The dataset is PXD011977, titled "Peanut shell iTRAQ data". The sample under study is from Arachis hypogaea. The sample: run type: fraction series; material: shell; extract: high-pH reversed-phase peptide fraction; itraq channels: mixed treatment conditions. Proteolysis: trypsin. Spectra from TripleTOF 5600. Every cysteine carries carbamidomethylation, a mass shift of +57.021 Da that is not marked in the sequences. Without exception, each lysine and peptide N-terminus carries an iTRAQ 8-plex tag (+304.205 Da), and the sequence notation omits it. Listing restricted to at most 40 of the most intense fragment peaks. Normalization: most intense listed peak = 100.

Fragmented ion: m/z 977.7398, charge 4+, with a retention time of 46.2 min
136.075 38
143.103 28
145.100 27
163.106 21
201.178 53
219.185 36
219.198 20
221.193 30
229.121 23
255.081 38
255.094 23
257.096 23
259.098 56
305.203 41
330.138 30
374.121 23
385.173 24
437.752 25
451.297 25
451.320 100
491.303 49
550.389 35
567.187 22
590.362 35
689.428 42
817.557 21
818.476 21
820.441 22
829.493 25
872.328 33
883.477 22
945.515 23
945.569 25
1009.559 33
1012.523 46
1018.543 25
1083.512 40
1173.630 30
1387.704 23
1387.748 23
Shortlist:
1. WVVQGAIDVDIGANPSAEGGEEDEGVDDQTVK (prob. 60%)
Peak annotations:
136.075 38 ?
143.103 28 ?
145.100 27 ?
163.106 21 ?
201.178 53 ?
219.185 36 ?
219.198 20 ?
221.193 30 ?
229.121 23 ?
255.081 38 ?
255.094 23 ?
257.096 23 ?
259.098 56 ?
305.203 41 ?
330.138 30 ?
374.121 23 internal EED
385.173 24 internal PSAE
437.752 25 ?
451.297 25 ?
451.320 100 y1
491.303 49 ?
550.389 35 y2
567.187 22 ?
590.362 35 b2
689.428 42 b3
817.557 21 ?
818.476 21 ?
820.441 22 ?
829.493 25 ?
872.328 33 ?
883.477 22 ?
945.515 23 ?
945.569 25 ?
1009.559 33 y6
1012.523 46 ?
1018.543 25 ?
1083.512 40 y18++
1173.630 30 ?
1387.704 23 ?
1387.748 23 b10